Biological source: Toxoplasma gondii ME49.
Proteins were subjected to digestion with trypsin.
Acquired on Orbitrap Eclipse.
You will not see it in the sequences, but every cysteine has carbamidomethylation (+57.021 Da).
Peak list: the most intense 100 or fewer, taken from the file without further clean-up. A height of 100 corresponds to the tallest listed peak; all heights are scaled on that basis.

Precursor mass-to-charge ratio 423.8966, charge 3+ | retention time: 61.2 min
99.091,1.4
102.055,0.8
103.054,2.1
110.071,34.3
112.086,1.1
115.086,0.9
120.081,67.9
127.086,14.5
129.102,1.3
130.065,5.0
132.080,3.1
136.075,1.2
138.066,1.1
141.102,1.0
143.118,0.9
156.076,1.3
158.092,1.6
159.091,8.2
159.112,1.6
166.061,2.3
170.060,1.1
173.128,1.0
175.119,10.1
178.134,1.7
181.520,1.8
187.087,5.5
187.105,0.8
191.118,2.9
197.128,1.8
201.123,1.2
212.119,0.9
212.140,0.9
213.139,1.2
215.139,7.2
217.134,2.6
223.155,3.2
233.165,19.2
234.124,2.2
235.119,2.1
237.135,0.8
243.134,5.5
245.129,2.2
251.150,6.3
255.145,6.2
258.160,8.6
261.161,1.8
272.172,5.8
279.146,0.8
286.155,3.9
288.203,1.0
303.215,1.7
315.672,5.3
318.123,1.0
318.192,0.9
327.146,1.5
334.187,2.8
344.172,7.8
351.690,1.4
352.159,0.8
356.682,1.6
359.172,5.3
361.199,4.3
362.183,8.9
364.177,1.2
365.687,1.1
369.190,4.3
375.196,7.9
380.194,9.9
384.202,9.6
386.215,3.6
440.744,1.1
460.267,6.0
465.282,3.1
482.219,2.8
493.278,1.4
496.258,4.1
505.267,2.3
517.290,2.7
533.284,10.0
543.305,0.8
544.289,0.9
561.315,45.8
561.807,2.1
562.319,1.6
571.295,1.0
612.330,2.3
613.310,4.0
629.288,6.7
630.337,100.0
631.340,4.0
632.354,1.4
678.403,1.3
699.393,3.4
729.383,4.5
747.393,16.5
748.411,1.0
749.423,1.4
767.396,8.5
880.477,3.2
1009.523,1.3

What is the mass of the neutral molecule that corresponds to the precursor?
Take the m/z, subtract 1.00728, multiply what remains by 3, and you get 1268.668 Da.

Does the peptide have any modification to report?
Negative.

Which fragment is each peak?
| m/z | ion |
|---|---|
| 102.055 | imm E |
| 110.071 | imm H |
| 112.086 | imm R-NH3 |
| 120.081 | imm F |
| 158.092 | y1-NH3 |
| 175.119 | y1 |
| 215.139 | int(IE-CO) |
| 217.134 | int(PF-CO) |
| 223.155 | int(LH-CO) |
| 233.165 | a2 |
| 235.119 | int(HP) |
| 243.134 | int(IE) |
| 245.129 | int(PF) |
| 251.150 | int(LH) |
| 255.145 | y2-NH3 |
| 261.161 | b2 |
| 272.172 | y2 |
| 315.672 | y5²⁺ |
| 359.172 | int(PFN) |
| 362.183 | int(ELH-H2O) |
| 369.190 | y3-NH3 |
| 380.194 | int(ELH) |
| 384.202 | y6²⁺ |
| 386.215 | y3 |
| 440.744 | y7²⁺ |
| 493.278 | int(IELH) |
| 496.258 | y8-H2O²⁺ |
| 505.267 | y8²⁺ |
| 533.284 | y4 |
| 561.807 | y9²⁺ |
| 613.310 | y5-NH3 |
| 630.337 | y5 |
| 631.340 | y5 iso1 |
| 767.396 | y6 |
| 880.477 | y7 |
| 1009.523 | y8 |

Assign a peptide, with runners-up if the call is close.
{"FIELHPFNPR": 0.99}

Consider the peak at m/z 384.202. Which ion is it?
The peak at m/z 384.202 is the ion y6²⁺, which here means the last 6 residues (HPFNPR), charge 2+.

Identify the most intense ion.
The peak at m/z 630.337 comes from y5, that is, the last 5 residues (PFNPR), charge 1+.